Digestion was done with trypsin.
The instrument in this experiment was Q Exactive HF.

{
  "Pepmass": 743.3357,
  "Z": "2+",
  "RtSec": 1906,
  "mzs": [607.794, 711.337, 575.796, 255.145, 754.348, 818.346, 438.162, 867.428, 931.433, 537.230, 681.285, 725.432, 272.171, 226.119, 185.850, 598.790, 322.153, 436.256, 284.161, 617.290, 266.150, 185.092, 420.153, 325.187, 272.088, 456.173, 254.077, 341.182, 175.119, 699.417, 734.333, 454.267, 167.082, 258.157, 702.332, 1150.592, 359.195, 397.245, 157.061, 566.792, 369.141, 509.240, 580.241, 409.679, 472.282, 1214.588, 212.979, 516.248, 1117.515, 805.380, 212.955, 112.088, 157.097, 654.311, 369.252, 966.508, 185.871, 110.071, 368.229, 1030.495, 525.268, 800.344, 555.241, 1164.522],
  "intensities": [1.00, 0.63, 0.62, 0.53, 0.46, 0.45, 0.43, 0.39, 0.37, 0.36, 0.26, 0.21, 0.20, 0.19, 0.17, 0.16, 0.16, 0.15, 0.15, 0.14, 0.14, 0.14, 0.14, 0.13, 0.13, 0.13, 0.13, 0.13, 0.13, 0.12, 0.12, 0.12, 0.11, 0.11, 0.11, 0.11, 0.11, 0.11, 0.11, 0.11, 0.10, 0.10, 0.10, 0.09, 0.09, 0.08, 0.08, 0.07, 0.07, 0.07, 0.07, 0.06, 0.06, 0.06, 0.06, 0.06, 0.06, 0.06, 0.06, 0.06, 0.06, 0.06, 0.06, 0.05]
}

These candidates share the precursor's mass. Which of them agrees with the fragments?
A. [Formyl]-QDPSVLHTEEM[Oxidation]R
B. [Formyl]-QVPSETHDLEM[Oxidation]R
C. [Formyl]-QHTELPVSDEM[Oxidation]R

Which one? A, [Formyl]-QDPSVLHTEEM[Oxidation]R.

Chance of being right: 0.90
Annotated peaks: 607.794 y10 2+, 711.337 p-CH4SO 2+, 575.796 y10-CH4SO 2+, 754.348 y6-CH4SO, 818.346 y6, 438.162 b4-H2O, 867.428 y7-CH4SO, 931.433 y7, 537.230 b5-H2O, 681.285 y5, 598.790 y10-H2O 2+, 322.153 y2, 284.161 internal-PSV, 617.290 y5-CH4SO, 266.150 internal-PSV-H2O, 185.092 internal-PS, 272.088 b2, 456.173 b4, 254.077 b2-H2O, 175.119 y1, 734.333 p-H2O 2+, 167.082 internal-PS-H2O, 258.157 y2-CH4SO, 1150.592 y10-CH4SO, 397.245 internal-PSVL, 157.061 b1, 369.141 b3, 509.240 b9-H2O 2+, 580.241 y4, 409.679 y6 2+, 1214.588 y10, 1117.515 y9, 805.380 b7, 112.088 imm(R-NH3), 157.097 internal-PS-CO, 110.071 imm(H), 1030.495 y8, 800.344 y6-H2O, 555.241 b5, 1164.522 b10